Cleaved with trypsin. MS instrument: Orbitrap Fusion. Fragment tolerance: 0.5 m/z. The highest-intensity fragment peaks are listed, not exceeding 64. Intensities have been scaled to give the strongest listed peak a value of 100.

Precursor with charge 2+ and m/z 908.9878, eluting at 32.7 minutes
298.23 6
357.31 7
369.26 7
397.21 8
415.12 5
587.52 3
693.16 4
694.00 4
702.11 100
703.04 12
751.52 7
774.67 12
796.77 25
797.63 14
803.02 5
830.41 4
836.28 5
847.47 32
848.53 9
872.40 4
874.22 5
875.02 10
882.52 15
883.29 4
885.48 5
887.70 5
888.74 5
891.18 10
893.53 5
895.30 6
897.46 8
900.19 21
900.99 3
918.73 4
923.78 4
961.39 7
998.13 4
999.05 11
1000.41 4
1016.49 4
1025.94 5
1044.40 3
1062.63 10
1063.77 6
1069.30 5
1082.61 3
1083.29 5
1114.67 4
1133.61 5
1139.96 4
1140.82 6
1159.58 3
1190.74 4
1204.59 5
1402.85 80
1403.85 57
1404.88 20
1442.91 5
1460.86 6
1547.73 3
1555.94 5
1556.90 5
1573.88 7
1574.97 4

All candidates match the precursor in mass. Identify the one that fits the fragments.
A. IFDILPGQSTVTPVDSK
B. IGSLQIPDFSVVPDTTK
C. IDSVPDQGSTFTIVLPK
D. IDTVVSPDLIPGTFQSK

C, peptide IDSVPDQGSTFTIVLPK.

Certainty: firm, 99%
Annotated peaks:
  357.31 y3
  918.73 y8
  1062.63 y10
  1190.74 y11
  1402.85 y13
  702.11 y13++
  751.52 y14++
  415.12 b4
  1000.41 b10
  1460.86 b14
  1573.88 b15
  298.23 b3-H2O
  397.21 b4-H2O
  882.52 b9-NH3
  1442.91 b14-H2O
  1555.94 b15-H2O
  900.19 precursor-H2O++
  1063.77 y10 isotope
  1403.85 y13 isotope
  1574.97 b15 isotope